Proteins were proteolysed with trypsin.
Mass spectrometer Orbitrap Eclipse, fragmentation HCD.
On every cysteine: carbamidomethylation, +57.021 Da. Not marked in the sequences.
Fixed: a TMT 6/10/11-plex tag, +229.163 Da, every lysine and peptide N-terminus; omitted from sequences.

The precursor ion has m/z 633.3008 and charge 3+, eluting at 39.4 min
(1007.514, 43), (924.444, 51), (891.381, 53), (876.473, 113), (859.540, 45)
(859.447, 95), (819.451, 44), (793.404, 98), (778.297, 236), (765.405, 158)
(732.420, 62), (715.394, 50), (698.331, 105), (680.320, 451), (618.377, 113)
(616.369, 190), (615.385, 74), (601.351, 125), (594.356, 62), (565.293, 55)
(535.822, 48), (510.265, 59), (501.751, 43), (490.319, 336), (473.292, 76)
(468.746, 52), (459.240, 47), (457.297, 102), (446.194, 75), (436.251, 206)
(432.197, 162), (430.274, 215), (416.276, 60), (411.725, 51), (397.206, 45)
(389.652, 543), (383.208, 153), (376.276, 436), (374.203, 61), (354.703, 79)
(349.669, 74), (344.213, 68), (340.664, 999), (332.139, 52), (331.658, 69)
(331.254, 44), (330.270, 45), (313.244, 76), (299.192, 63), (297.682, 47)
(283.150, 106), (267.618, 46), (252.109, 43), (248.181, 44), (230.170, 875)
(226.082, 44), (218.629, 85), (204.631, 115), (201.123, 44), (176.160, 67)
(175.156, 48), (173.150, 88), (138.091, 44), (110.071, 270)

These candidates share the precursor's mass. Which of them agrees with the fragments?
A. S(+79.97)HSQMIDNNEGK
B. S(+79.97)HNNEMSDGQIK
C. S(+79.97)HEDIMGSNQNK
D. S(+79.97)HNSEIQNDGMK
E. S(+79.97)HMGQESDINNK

Choice C, S(+79.97)HEDIMGSNQNK.

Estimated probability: 0.99
Marked peaks: 110.07 is imm(H), 218.63 is b2-H3PO4^2+, 230.17 is cleaved tag, 267.62 is b2^2+, 283.15 is b3-H3PO4^2+, 332.14 is b3^2+, 340.66 is b4-H3PO4^2+, 376.28 is y1, 389.65 is b4^2+, 397.21 is b5-H3PO4^2+, 436.25 is b2-H3PO4, 446.19 is b5^2+, 473.29 is y2-NH3, 490.32 is y2, 565.29 is b3-H3PO4, 601.35 is y3-NH3, 618.38 is y3, 680.32 is b4-H3PO4, 715.39 is y4-NH3, 732.42 is y4, 778.30 is b4, 793.40 is b5-H3PO4, 819.45 is y5, 859.45 is y6-NH3, 876.47 is y6, 891.38 is b5, 924.44 is b6-H3PO4, 1007.51 is y7